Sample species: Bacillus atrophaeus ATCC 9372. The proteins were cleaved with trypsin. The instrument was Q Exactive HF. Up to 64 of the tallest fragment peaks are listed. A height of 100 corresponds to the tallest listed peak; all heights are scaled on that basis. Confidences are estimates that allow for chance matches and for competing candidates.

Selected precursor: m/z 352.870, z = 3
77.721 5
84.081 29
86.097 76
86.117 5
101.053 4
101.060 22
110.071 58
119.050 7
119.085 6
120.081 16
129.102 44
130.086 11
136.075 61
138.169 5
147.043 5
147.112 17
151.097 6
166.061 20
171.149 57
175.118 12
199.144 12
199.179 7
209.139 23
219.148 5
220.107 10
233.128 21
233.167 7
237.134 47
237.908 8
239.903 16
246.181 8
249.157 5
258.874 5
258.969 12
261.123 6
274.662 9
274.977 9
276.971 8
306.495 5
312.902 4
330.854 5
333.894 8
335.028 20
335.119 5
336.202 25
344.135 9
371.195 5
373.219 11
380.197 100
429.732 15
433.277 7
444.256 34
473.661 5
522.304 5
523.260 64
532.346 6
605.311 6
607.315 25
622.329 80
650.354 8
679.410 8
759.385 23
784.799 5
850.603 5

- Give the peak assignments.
    110.07 imm(H)
  120.08 imm(F)
  171.15 a2
  175.12 y1
  199.14 b2
  336.20 VVH internal
  371.20 y6-H2O++
  380.20 y6++
  429.73 y7++
  523.26 y4
  622.33 y5
  759.39 y6

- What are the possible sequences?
  VVVHVSNFR
Estimated probability: 0.99

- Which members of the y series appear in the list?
  y1, y4, y5, y6 and y7.